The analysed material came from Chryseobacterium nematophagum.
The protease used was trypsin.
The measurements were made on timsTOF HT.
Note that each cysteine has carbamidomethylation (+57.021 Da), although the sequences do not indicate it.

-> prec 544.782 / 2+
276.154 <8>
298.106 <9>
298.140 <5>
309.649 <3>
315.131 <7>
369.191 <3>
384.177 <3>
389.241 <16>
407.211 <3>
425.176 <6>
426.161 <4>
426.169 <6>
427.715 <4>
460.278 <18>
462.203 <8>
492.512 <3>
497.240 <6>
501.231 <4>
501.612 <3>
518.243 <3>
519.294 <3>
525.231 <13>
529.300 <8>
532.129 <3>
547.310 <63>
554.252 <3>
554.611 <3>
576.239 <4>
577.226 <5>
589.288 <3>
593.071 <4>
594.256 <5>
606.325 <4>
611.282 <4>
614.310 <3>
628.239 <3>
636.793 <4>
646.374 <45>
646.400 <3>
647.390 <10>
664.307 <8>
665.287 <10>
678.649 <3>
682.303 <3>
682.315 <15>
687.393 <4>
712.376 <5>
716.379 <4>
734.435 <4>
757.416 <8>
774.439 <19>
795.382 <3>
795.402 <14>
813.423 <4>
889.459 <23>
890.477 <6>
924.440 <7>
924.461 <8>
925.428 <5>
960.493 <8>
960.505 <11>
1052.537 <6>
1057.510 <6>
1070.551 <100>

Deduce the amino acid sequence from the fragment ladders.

For precursor m/z 544.782 and charge 2+: neutral mass 1087.549 Da.

y series, read from the C-terminus, starting from water plus a proton (19.018):
y2 276.154: +257.136 = a mass that would fit A + W, or E + K, or R + T
y3 389.241: +113.087 = L/I
y4 460.278: +71.037 = A
y5 547.310: +87.032 = S
y6 646.374: +99.064 = V
y7 774.439: +128.065 = Q
y8 889.459: +115.020 = D
y9 960.505: +71.046 = A
Final y -> MH+: 128.05 = Q

From these steps alone: QADQVSAL<257.136>. L stands for leucine or isoleucine, which have the same mass.

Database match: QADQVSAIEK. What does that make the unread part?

257.136 = EK (calculated 257.138)
The whole peptide comes to 1087.551 Da, against 1087.549 measured.

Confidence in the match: confident, 99%
Annotation: y2 (276.154), b3-NH3 (298.106), b3 (315.131), y3 (389.241), b4-H2O (425.176), b4-NH3 (426.161), y4 (460.278), b5-NH3 (525.231), y5-H2O (529.300), y5 (547.310), b6-H2O (611.282), y6 (646.374), b7-H2O (682.315), y7-NH3 (757.416), y7 (774.439), b8-H2O (795.402), y8 (889.459), b9-H2O (924.440), b9-NH3 (925.428), y9 (960.505)